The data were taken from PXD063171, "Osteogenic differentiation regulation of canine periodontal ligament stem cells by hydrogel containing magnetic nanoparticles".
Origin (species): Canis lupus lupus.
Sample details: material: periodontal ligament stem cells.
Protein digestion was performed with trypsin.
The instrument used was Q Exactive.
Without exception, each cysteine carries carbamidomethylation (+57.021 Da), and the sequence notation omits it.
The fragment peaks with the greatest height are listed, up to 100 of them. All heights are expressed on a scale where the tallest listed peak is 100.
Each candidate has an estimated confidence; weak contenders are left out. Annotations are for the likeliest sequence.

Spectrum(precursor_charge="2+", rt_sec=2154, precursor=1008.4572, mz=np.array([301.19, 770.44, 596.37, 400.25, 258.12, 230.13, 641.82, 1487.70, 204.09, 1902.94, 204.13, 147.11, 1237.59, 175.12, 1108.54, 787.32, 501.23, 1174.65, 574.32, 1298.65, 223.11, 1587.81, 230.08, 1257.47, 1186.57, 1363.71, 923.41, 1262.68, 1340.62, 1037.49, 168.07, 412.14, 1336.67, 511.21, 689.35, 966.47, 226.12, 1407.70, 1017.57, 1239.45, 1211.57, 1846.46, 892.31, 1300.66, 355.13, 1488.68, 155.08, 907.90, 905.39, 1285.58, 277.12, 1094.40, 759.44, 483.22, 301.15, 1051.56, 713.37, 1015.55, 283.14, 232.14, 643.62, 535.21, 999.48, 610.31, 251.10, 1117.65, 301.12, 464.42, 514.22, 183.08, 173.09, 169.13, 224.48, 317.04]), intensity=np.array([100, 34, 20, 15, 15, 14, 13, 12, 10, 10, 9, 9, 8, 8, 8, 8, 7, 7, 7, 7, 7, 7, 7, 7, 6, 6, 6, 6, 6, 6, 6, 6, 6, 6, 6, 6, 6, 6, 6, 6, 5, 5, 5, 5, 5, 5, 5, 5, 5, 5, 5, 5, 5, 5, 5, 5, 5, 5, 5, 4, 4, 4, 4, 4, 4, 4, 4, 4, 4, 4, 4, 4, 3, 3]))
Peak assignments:
147.11 y1
204.13 y2
301.19 y3
400.25 y4
596.37 y6
759.44 y7
1211.57 y10
1340.62 y11
1094.40 b10
1257.47 b11
183.08 b2-H2O
355.13 b4-H2O
412.14 b5-H2O
511.21 b6-H2O
787.32 b8-H2O
1239.45 b11-H2O
173.09 a2
230.08 int GDG
301.12 int AGDG
Putative peptide: EAGDGVFECEYYPVVPGK (confidence 99%)
Modified residues: only the fixed ones
Calculated monoisotopic mass: 2014.8982 Da
Share of listed intensity explained: 38%
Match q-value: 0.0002
Organism: Canis lupus
Neutral mass: 2014.900 Da
Residues the ladder does not order: E1-F7, C9-E10, P13-V14